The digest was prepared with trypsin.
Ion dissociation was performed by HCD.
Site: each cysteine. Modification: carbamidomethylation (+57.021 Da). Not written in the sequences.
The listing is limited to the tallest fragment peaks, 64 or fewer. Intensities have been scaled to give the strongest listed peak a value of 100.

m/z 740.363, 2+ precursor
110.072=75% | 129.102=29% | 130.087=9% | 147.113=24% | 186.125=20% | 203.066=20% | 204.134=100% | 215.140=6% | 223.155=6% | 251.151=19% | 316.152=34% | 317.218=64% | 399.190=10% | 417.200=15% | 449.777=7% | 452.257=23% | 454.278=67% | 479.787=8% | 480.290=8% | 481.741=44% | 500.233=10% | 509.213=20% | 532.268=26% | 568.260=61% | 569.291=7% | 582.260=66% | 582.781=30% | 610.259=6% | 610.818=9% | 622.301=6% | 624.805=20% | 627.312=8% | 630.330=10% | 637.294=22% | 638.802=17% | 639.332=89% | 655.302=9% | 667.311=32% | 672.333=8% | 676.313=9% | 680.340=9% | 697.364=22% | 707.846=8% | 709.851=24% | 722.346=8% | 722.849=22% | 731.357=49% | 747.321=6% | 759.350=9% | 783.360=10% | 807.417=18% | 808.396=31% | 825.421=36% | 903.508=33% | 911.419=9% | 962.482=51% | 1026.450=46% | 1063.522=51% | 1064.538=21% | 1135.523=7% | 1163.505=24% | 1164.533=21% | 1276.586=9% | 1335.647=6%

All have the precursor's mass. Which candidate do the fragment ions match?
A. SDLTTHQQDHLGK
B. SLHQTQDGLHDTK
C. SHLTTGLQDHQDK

The answer is A.

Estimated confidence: very strong, 99%
Annotated peaks: {"110.072": "Imm-H", "129.102": "y1-H2O", "130.087": "y1-NH3", "147.113": "y1", "186.125": "y2-H2O", "203.066": "b2", "204.134": "y2", "215.140": "int. LT", "223.155": "int. HL-CO", "251.151": "int. HL", "316.152": "b3", "317.218": "y3", "399.190": "b4-H2O", "417.200": "b4", "454.278": "y4", "481.741": "y8++", "500.233": "b5-H2O", "509.213": "int. HQQD", "532.268": "y9++", "582.260": "b10++", "582.781": "y10++", "627.312": "a6", "630.330": "y11-H2O++", "637.294": "b6-H2O", "638.802": "b11++", "639.332": "y11++", "655.302": "b6", "667.311": "b12++", "680.340": "y6-NH3", "697.364": "y6", "731.357": "parent-H2O++", "783.360": "b7", "807.417": "y7-H2O", "808.396": "y7-NH3", "825.421": "y7", "911.419": "b8", "962.482": "y8", "1026.450": "b9", "1063.522": "y9", "1163.505": "b10", "1276.586": "b11"}